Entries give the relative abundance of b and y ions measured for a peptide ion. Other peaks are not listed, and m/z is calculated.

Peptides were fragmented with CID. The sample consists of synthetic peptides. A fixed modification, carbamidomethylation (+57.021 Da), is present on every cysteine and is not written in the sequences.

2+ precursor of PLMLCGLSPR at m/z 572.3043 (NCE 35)
175.119[2] "y1"
211.144[28] "b2"
272.172[16] "y2"
342.185[33] "b3"
345.174[1] "y6++"
359.204[42] "y3"
401.716[1] "y7++"
455.269[18] "b4"
467.236[5] "y8++"
472.288[8] "y4"
523.778[5] "y9++"
529.309[41] "y5"
615.299[14] "b5"
672.321[6] "b6"
689.340[80] "y6"
785.405[25] "b7"
802.424[65] "y7"
872.437[13] "b8"
933.464[100] "y8"
1046.549[9] "y9"

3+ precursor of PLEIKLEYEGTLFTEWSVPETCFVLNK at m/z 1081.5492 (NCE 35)
374.240[2] "y3"
453.271[2] "b4"
473.308[1] "y4"
554.279[5] "y9++"
581.366[2] "b5"
694.450[2] "b6"
740.369[2] "y12++"
767.414[1] "b13++"
780.407[3] "y6"
817.937[2] "b14++"
823.492[4] "b7"
881.455[4] "y7"
882.459[7] "b15++"
928.948[2] "y15++"
975.498[9] "b16++"
985.490[2] "y16++"
986.556[6] "b8"
1010.498[11] "y8"
1019.014[9] "b17++"
1036.014[1] "y17++"
1064.525[3] "y18++"
1068.549[15] "b18++"
1107.550[100] "y9"
1115.598[5] "b9"
1117.075[2] "b19++"
1172.620[2] "b10"
1181.596[2] "b20++"
1206.619[13] "y10"
1210.578[3] "y20++"
1232.120[1] "b21++"
1273.667[3] "b11"
1275.099[2] "y21++"
1293.651[15] "y11"
1312.135[1] "b22++"
1385.670[2] "b23++"
1386.751[4] "b12"
1395.688[1] "y23++"
1435.204[5] "b24++"
1452.230[2] "y24++"
1479.730[6] "y12"
1491.746[3] "b25++"
1533.820[3] "b13"
1548.767[3] "b26++"
1608.773[2] "y13"
1709.820[2] "y14"
1763.910[2] "b15"

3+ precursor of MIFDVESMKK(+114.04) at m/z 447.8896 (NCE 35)
245.132[14] "b2"
261.156[3] "y1"
304.165[3] "y4++"
368.687[2] "y5++"
389.251[3] "y2"
392.200[1] "b3"
418.221[4] "y6++"
475.734[4] "y7++"
507.227[2] "b4"
520.291[4] "y3"
541.256[3] "b9++"
549.268[100] "y8++"
605.810[14] "y9++"
606.296[9] "b5"
607.323[10] "y4"
735.338[1] "b6"
736.366[4] "y5"
835.434[2] "y6"

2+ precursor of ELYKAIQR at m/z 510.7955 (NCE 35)
175.119[6] "y1"
243.134[12] "b2"
303.178[12] "y2"
308.200[12] "y5++"
389.732[62] "y6++"
416.262[31] "y3"
446.274[31] "y7++"
487.299[100] "y4"
615.394[44] "y5"
778.457[31] "y6"

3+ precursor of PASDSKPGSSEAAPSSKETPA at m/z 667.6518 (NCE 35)
288.155[1] "y3"
371.156[6] "b4"
408.709[21] "y8++"
444.227[4] "y9++"
458.188[5] "b5"
522.236[5] "b11++"
544.267[3] "y11++"
545.293[3] "y5"
557.754[14] "b12++"
586.283[11] "b6"
587.783[2] "y12++"
593.273[45] "b13++"
631.299[7] "y13++"
632.325[9] "y6"
641.799[2] "b14++"
659.810[3] "y14++"
683.336[1] "b7"
685.315[2] "b15++"
708.336[5] "y15++"
719.357[5] "y7"
728.831[5] "b16++"
772.384[3] "y16++"
792.879[1] "b17++"
815.900[14] "y17++"
816.410[63] "y8"
857.400[6] "b18++"
873.413[4] "y18++"
887.447[8] "y9"
907.924[100] "b19++"
916.929[36] "y19++"
952.448[6] "y20++"
958.484[4] "y10"
1043.464[1] "b11"
1114.501[2] "b12"
1185.538[10] "b13"

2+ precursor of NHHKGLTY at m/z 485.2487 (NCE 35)
182.081[30] "y1"
252.109[62] "b2"
283.129[23] "y2"
344.188[7] "b6++"
359.698[8] "y6++"
389.168[8] "b3"
394.712[81] "b7++"
396.213[3] "y3"
428.227[29] "y7++"
453.234[7] "y4"
517.263[4] "b4"
574.284[1] "b5"
581.329[16] "y5"
687.369[19] "b6"
718.388[100] "y6"
788.416[23] "b7"

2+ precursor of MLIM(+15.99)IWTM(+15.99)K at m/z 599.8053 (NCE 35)
245.132[35] "b2"
294.148[10] "y2"
358.216[18] "b3"
395.196[53] "y3"
421.201[3] "y6++"
477.743[100] "y7++"
505.251[39] "b4"
534.285[18] "y8++"
581.275[94] "y4"
618.335[31] "b5"
694.359[61] "y5"
804.415[39] "b6"
841.395[85] "y6"
905.462[9] "b7"
954.479[71] "y7"
1052.498[8] "b8"
1067.563[7] "y8"

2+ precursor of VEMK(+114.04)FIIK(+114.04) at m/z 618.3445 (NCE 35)
229.118[14] "b2"
261.156[74] "y1"
317.700[3] "y4++"
360.159[3] "b3"
374.240[92] "y2"
375.186[11] "b5++"
487.324[25] "y3"
488.270[7] "b7++"
504.289[30] "y6++"
568.810[9] "y7++"
602.297[36] "b4"
634.392[39] "y4"
749.365[22] "b5"
862.449[82] "b6"
876.530[17] "y5"
975.533[100] "b7"
1007.571[35] "y6"

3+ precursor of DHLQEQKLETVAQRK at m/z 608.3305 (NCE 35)
251.658[4] "y4++"
253.093[55] "b2"
303.214[4] "y2"
351.716[11] "y6++"
366.177[30] "b3"
416.238[4] "y7++"
431.272[15] "y3"
472.780[23] "y8++"
494.236[13] "b4"
496.762[13] "b8++"
502.310[49] "y4"
536.827[9] "y9++"
561.283[21] "b9++"
601.378[32] "y5"
623.278[11] "b5"
661.341[6] "b11++"
665.378[19] "y11++"
696.859[2] "b12++"
702.426[47] "y6"
729.407[100] "y12++"
751.337[21] "b6"
785.949[100] "y13++"
831.468[36] "y7"
838.939[17] "b14++"
879.432[11] "b7"
944.552[15] "y8"
1121.559[4] "b9"

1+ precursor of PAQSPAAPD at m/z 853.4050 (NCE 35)
297.156[8] "b3"
384.188[5] "b4"
470.225[17] "y5"
481.241[2] "b5"
552.278[5] "b6"
557.257[6] "y6"
623.315[100] "b7"
685.315[3] "y7"
720.367[8] "b8"
756.352[1] "y8"